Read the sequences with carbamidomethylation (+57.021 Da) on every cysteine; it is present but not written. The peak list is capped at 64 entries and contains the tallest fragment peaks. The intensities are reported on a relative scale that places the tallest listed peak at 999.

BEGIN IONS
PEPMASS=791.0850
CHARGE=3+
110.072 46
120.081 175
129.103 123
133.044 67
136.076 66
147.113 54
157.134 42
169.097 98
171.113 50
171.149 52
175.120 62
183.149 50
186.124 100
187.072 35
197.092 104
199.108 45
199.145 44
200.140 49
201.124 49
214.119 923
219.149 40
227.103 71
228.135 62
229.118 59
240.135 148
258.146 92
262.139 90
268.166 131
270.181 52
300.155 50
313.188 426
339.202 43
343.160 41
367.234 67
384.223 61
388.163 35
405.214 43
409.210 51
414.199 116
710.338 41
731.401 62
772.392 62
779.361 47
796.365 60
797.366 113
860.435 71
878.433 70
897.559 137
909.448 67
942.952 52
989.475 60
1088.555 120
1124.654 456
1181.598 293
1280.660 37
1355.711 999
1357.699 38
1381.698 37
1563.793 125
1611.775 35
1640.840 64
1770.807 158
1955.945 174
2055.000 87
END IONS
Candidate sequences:
* GSLFVNIDAVPAVVEHYAQSVR | fairly high
Modifications: none
Calculated mass: 2370.2332 Da
Cleavages seen: 8 of 21
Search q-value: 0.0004
Source protein: RNasePH-like protein exosome-associated protein 1 Rrp42 homologue (TbEAP1, Q4GYW4)
Protein's organism: Trypanosoma brucei
Labelled peaks: 175.120 [y1]; 860.435 [y7]; 989.475 [y8]; 1088.555 [y9]; 1355.711 [y12]; 1640.840 [y15]; 258.146 [b3]; 405.214 [b4]; 731.401 [b7]; 240.135 [b3-H2O]; 268.166 [int. AVP]; 270.181 [int. AVV]; 300.155 [int. IDA]; 339.202 [int. AVPA]; 343.160 [int. NID]; 367.234 [int. VPAV]; 414.199 [int. NIDA]; 110.072 [Imm-H]; 120.081 [Imm-F]; 136.076 [Imm-Y]

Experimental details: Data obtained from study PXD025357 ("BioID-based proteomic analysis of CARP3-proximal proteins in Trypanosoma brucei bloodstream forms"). The sample derives from Trypanosoma brucei. Recorded for this sample: material: cells; time: bloodstream form. Enzymatic digestion was performed using trypsin. Measurements were performed with Q Exactive as the instrument. These are deconvoluted peaks, so an ion of higher charge, the precursor included, can appear at its 1+ m/z.